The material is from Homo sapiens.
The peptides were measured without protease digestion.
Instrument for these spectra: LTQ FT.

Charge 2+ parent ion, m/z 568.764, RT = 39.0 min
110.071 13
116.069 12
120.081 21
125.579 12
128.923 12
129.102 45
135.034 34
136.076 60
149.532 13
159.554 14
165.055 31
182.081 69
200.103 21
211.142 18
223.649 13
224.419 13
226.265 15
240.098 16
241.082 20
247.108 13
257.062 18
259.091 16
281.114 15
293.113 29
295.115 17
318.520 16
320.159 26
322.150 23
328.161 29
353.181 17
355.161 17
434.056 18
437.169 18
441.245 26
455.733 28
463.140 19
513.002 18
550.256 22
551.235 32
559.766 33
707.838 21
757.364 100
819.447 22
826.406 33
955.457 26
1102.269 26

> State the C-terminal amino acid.
Tyrosine, i.e. Y.

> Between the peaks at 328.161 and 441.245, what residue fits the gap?
Measured gap 113.084 versus residue mass 113.084: a match to leucine or isoleucine (L/I).

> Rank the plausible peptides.
AQQLQQEEY
Confidence: confident, 98%

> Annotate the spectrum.
y1: 182.081
immonium Y: 136.076
b7: 826.406
y2-H2O: 293.113
b3: 328.161
b8: 955.457
b4: 441.245
b2: 200.103

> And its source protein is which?
Ubiquitin carboxyl-terminal hydrolase MINDY-1 (MINDY1, Q8N5J2), residues 416 to 424.